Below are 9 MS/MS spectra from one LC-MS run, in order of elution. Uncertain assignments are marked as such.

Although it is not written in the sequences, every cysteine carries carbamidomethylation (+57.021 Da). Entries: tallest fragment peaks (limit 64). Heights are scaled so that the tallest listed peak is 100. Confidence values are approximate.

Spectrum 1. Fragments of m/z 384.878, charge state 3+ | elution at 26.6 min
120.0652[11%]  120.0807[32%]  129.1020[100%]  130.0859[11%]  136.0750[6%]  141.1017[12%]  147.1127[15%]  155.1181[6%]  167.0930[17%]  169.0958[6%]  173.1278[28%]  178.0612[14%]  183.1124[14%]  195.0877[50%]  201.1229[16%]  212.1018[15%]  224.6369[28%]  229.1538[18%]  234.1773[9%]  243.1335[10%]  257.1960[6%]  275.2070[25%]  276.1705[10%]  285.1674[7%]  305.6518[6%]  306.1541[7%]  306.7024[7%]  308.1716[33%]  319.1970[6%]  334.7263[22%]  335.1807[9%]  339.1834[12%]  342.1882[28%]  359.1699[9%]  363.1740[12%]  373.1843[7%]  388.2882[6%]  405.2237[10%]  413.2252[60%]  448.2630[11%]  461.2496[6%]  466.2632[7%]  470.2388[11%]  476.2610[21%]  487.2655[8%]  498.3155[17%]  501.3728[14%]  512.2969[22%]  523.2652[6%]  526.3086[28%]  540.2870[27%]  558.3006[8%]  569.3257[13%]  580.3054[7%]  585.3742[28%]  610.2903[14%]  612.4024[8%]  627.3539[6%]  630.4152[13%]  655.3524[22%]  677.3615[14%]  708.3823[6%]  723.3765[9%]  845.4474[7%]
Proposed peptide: IGHPAPNFKAT
ID confidence: 0.99
Calculated mass: 1151.6087 Da
Order taken from the database: I1-H3, K9-A10
Assigned peaks: 120.0652 -> y1, 120.0807 -> imm(F), 308.1716 -> b3, 319.1970 -> y3, 335.1807 -> b7-H2O++, 339.1834 -> y6++, 405.2237 -> b4, 448.2630 -> a5, 466.2632 -> y4, 476.2610 -> b5, 580.3054 -> y5, 677.3615 -> y6, 845.4474 -> y8

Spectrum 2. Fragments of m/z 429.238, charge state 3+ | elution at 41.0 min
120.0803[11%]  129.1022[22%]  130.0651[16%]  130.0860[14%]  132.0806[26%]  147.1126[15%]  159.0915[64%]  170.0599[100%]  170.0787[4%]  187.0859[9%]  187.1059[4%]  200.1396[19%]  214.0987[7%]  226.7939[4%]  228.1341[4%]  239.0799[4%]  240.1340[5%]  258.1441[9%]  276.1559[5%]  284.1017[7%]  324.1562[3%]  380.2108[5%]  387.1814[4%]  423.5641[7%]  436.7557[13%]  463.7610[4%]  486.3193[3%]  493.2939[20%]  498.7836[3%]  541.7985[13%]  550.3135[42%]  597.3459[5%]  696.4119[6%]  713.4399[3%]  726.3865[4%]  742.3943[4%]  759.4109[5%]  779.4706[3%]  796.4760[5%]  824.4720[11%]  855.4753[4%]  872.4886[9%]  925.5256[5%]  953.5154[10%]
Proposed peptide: WNLLRQAQEK
ID confidence: 0.99
Calculated mass: 1284.6939 Da
Order taken from the database: R5-Q8
Assigned peaks: 129.1022 -> y1-H2O, 130.0860 -> y1-NH3, 147.1126 -> y1, 159.0915 -> imm(W), 200.1396 -> internal NL-CO, 228.1341 -> internal NL, 258.1441 -> y2-H2O, 276.1559 -> y2, 284.1017 -> b2-NH3, 380.2108 -> y6++, 387.1814 -> y3-NH3, 423.5641 -> parent-NH3+++, 436.7557 -> y7++, 493.2939 -> y8++, 541.7985 -> y9-NH3++, 550.3135 -> y9++, 742.3943 -> y6-NH3, 759.4109 -> y6, 855.4753 -> y7-NH3, 872.4886 -> y7

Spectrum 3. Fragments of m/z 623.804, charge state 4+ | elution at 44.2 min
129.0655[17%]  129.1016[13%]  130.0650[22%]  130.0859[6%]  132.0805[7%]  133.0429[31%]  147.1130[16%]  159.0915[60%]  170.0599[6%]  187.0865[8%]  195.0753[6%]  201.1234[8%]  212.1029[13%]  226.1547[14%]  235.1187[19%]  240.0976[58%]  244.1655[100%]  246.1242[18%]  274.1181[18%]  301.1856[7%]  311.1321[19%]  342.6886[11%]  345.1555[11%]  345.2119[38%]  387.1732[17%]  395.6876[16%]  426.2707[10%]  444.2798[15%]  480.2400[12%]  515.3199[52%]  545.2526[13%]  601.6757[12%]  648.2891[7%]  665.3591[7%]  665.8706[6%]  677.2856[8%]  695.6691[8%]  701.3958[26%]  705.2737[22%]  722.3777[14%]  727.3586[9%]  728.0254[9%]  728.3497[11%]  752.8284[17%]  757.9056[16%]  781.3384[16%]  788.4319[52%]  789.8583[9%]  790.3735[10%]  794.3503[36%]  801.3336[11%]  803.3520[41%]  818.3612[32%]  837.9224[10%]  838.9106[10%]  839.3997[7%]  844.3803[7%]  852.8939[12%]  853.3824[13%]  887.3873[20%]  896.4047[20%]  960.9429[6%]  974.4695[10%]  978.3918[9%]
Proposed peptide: (pyro)-EQAPHCICANGRQTVSWAVTPK
ID confidence: 0.75
Other candidates: something unlisted - 0.25
Assigned peaks: 129.1016 -> y1-H2O, 130.0859 -> y1-NH3, 133.0429 -> imm(C(cam)), 147.1130 -> y1, 159.0915 -> imm(W), 201.1234 -> internal TV, 212.1029 -> a2, 226.1547 -> y2-H2O, 235.1187 -> internal PH, 240.0976 -> b2, 244.1655 -> y2, 246.1242 -> internal SW-CO, 274.1181 -> internal SW, 311.1321 -> b3, 342.6886 -> y6-NH3++, 345.1555 -> internal ICA, 345.2119 -> y3, 426.2707 -> y4-H2O, 444.2798 -> y4, 515.3199 -> y5, 545.2526 -> b5, 665.3591 -> y12++, 677.2856 -> a6, 695.6691 -> y18+++, 701.3958 -> y6, 705.2737 -> b6, 722.3777 -> y13++, 728.0254 -> y19+++, 752.8284 -> b13++, 757.9056 -> y14++, 788.4319 -> y7, 794.3503 -> b14-H2O++, 801.3336 -> b7-NH3, 803.3520 -> b14++, 818.3612 -> b7, 837.9224 -> y15++, 844.3803 -> b15-NH3++, 852.8939 -> b15++, 887.3873 -> b16-H2O++, 896.4047 -> b16++, 974.4695 -> y17++, 978.3918 -> b8

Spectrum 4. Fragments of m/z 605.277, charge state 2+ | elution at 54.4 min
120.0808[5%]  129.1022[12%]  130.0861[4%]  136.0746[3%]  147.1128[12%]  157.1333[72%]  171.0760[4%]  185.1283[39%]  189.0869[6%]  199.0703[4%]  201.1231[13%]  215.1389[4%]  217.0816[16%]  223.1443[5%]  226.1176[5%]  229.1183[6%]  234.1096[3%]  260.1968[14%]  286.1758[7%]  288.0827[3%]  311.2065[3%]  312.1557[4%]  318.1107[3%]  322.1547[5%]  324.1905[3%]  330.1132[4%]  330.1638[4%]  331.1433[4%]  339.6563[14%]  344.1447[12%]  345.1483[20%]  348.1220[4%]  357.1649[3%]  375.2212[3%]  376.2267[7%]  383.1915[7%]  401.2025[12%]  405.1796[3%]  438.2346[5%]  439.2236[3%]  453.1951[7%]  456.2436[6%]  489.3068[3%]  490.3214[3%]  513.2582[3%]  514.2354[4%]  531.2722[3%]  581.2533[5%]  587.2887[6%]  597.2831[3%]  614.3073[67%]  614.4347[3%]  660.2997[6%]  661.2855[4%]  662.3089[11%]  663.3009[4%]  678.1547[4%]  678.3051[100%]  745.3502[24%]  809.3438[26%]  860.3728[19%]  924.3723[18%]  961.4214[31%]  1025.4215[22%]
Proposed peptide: ALTDMPQMRM(ox)
ID confidence: 0.95
Calculated mass: 1208.5352 Da
Order taken from the database: A1-L2, R9-M10
Assigned peaks: 157.1333 -> a2, 185.1283 -> b2, 189.0869 -> internal TD-CO, 199.0703 -> internal TD-H2O, 215.1389 -> internal LT, 217.0816 -> internal TD, 226.1176 -> internal PQ, 286.1758 -> b3, 312.1557 -> internal LTD-H2O, 322.1547 -> y2, 330.1132 -> internal TDM-H2O, 330.1638 -> internal LTD, 331.1433 -> y5-NH3++, 339.6563 -> y5++, 348.1220 -> internal TDM, 383.1915 -> b4-H2O, 401.2025 -> b4, 405.1796 -> y6++, 453.1951 -> y3, 513.2582 -> internal PQMR, 514.2354 -> b5-H2O, 581.2533 -> y4, 614.3073 -> y5-CH4SO, 661.2855 -> y5-NH3, 678.3051 -> y5, 745.3502 -> y6-CH4SO, 809.3438 -> y6, 860.3728 -> y7-CH4SO, 924.3723 -> y7, 961.4214 -> y8-CH4SO, 1025.4215 -> y8

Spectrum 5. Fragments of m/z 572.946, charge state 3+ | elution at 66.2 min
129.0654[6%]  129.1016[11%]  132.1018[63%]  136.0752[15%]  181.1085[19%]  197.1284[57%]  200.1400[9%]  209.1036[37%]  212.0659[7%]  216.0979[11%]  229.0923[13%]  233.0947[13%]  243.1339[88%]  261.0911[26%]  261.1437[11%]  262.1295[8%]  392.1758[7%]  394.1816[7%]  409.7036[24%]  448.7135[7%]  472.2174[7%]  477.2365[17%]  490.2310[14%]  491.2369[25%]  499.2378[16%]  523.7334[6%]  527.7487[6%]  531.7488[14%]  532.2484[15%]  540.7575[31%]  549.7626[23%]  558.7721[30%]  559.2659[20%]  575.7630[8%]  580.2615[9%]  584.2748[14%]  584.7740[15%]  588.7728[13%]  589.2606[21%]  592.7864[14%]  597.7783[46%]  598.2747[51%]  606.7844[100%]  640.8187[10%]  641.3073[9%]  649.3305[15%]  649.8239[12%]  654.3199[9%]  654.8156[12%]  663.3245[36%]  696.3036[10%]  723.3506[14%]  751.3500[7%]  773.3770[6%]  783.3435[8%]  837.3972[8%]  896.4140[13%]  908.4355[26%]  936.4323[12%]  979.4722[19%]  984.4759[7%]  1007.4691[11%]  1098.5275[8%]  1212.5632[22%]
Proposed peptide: NNKDSHSLTTNIMEI
ID confidence: 0.99
Calculated mass: 1715.8148 Da
Order taken from the database: K3-D4, S5-H6
Assigned peaks: 132.1018 -> y1, 212.0659 -> b2-NH3, 216.0979 -> internal TN, 229.0923 -> b2, 233.0947 -> internal ME-CO, 243.1339 -> y2-H2O, 261.0911 -> internal ME, 261.1437 -> y2, 392.1758 -> b7++, 448.7135 -> b8++, 472.2174 -> b4, 490.2310 -> b9-H2O++, 499.2378 -> b9++, 540.7575 -> b10-H2O++, 549.7626 -> b10++, 597.7783 -> b11-H2O++, 598.2747 -> b11-NH3++, 606.7844 -> b11++, 654.3199 -> b12-H2O++, 654.8156 -> b12-NH3++, 663.3245 -> b12++, 696.3036 -> b6, 783.3435 -> b7, 896.4140 -> b8, 979.4722 -> b9-H2O, 1098.5275 -> b10, 1212.5632 -> b11

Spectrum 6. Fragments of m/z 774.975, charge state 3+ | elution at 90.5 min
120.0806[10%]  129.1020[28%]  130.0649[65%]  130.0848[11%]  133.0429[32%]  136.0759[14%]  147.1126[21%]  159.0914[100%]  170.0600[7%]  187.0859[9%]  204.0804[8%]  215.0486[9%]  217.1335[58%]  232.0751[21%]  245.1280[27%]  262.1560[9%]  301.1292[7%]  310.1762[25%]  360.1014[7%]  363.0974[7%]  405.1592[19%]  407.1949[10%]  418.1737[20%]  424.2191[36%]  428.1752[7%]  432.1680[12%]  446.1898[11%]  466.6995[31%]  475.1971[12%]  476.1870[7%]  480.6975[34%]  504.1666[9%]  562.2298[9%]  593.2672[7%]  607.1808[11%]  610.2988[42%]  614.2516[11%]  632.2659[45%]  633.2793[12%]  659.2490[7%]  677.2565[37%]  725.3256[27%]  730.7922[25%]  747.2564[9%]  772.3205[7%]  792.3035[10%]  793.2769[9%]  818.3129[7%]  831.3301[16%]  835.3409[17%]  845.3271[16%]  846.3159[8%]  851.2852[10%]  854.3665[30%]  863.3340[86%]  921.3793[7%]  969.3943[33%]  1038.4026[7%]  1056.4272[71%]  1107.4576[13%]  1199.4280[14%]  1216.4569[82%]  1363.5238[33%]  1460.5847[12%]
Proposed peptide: ACKDSDWPFCSDEDWNYK
ID confidence: 0.99
Calculated mass: 2321.8994 Da
Order taken from the database: A1-C2, K3-D4
Assigned peaks: 120.0806 -> imm(F), 129.1020 -> y1-H2O, 130.0848 -> y1-NH3, 133.0429 -> imm(C(cam)), 136.0759 -> imm(Y), 147.1126 -> y1, 159.0914 -> imm(W), 204.0804 -> a2, 217.1335 -> internal PF-CO, 232.0751 -> b2, 245.1280 -> internal PF, 301.1292 -> internal WN, 310.1762 -> y2, 360.1014 -> internal DED, 363.0974 -> internal CSD, 405.1592 -> internal PFC, 407.1949 -> y3-NH3, 424.2191 -> y3, 432.1680 -> b7++, 446.1898 -> internal KDSD, 475.1971 -> b4, 480.6975 -> b8++, 562.2298 -> b5, 593.2672 -> y4-NH3, 610.2988 -> y4, 659.2490 -> b6-H2O, 677.2565 -> b6, 725.3256 -> y5, 730.7922 -> y11++, 835.3409 -> a7, 845.3271 -> b7-H2O, 846.3159 -> b7-NH3, 854.3665 -> y6, 863.3340 -> b7, 969.3943 -> y7, 1056.4272 -> y8, 1107.4576 -> b9, 1199.4280 -> y9-NH3, 1216.4569 -> y9, 1363.5238 -> y10, 1460.5847 -> y11

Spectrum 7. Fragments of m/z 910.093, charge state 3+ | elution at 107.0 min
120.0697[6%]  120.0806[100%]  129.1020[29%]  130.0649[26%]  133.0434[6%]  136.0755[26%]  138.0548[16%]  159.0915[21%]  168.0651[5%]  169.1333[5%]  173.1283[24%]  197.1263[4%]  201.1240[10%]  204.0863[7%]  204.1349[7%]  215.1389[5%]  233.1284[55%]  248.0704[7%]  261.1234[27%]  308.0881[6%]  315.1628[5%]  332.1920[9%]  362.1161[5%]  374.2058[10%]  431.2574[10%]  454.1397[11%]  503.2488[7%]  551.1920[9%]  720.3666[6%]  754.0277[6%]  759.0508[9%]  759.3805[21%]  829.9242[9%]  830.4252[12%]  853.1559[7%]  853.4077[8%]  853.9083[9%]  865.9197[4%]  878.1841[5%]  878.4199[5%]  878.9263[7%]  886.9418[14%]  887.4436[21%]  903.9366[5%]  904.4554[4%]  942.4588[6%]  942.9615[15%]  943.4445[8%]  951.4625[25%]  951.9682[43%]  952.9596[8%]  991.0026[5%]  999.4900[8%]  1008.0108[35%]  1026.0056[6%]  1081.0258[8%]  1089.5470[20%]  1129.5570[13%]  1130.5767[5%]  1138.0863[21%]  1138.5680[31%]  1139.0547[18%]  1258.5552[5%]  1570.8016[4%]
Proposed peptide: no confident match

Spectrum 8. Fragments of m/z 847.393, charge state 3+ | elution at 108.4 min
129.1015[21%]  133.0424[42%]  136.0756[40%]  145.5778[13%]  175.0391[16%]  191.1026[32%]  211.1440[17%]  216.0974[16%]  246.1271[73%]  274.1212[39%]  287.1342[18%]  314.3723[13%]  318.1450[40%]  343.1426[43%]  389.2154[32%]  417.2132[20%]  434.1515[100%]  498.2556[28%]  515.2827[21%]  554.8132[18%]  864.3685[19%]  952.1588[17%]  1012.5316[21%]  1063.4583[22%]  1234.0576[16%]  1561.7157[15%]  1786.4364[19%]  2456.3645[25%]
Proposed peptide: CLCLPGYVPSDKPNYCTPLNTA
ID confidence: 0.60
Other candidates: something unlisted - 0.40
Assigned peaks: 133.0424 -> a1, 136.0756 -> imm(Y), 191.1026 -> y2, 211.1440 -> internal LP, 216.0974 -> internal NT, 246.1271 -> a2, 274.1212 -> b2, 287.1342 -> y3-H2O, 318.1450 -> internal PGY, 417.2132 -> internal PGYV, 434.1515 -> b3, 498.2556 -> y5-NH3, 515.2827 -> y5, 864.3685 -> b7

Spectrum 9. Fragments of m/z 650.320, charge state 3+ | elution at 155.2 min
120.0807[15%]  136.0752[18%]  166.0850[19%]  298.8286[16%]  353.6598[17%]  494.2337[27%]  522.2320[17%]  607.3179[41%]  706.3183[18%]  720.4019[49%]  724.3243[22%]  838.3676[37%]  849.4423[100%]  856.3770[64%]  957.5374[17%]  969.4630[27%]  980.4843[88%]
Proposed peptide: DSHSLTTNIMEILRGDF
ID confidence: 0.90
Calculated mass: 1947.9360 Da
Order taken from the database: D1-N8, R14-D16
Assigned peaks: 120.0807 -> imm(F), 166.0850 -> y1, 494.2337 -> y4, 522.2320 -> b5-H2O, 607.3179 -> y5, 720.4019 -> y6, 724.3243 -> b7-H2O, 838.3676 -> b8-H2O, 849.4423 -> y7, 856.3770 -> b8, 969.4630 -> b9, 980.4843 -> y8

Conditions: Origin (species): Homo sapiens. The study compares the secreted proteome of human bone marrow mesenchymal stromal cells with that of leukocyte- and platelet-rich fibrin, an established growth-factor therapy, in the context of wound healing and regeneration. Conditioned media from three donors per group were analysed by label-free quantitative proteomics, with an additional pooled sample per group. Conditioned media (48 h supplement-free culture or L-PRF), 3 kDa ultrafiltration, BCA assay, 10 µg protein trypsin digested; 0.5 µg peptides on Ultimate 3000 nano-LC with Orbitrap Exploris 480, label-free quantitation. Sample conditions: material: L-PRF conditioned medium; extract: conditioned medium, 3 kDa ultrafiltration. Digestion of the proteins employed trypsin. Fragmentation used: HCD.